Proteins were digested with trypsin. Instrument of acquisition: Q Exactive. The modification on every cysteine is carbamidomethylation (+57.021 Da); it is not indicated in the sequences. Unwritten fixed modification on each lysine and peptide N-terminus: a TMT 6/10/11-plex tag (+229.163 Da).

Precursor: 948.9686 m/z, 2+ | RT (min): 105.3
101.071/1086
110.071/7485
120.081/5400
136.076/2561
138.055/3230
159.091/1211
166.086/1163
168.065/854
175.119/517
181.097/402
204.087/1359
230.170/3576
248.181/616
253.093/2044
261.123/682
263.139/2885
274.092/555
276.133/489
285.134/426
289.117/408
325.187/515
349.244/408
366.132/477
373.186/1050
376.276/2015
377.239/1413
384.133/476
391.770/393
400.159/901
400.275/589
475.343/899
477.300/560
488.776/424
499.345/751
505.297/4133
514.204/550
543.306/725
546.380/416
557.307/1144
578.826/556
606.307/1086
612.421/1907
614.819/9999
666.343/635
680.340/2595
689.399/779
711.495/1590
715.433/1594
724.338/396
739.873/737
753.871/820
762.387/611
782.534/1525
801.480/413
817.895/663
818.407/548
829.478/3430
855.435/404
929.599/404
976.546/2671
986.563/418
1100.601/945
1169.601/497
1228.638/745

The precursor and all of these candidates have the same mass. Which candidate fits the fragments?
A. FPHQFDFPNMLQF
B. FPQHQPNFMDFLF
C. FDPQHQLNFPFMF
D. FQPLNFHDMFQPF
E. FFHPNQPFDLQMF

Answer: D
Series b and y, matched ions: 3 for A, 2 for B, 2 for C, 13 for D and 3 for E.

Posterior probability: 99%
Explained peaks: [(101.071, "immonium Q"), (110.071, "immonium H"), (120.081, "immonium F"), (166.086, "y(1)"), (230.170, "cleaved tag"), (253.093, "int(HD)"), (263.139, "y(2)"), (276.133, "int(FQ)"), (285.134, "int(FH)"), (325.187, "int(PLN)"), (349.244, "a(1)"), (373.186, "y(3)-18"), (377.239, "b(1)"), (384.133, "int(HDM)"), (400.159, "int(FHD)"), (477.300, "a(2)"), (505.297, "b(2)"), (514.204, "int(NFHD)"), (557.307, "b(7)^2+"), (606.307, "b(8)-17^2+"), (614.819, "b(8)^2+"), (680.340, "b(9)^2+"), (715.433, "b(4)"), (724.338, "int(PLNFHD)"), (753.871, "b(10)^2+"), (801.480, "a(5)"), (817.895, "b(11)^2+"), (829.478, "b(5)"), (976.546, "b(6)"), (1228.638, "b(8)")]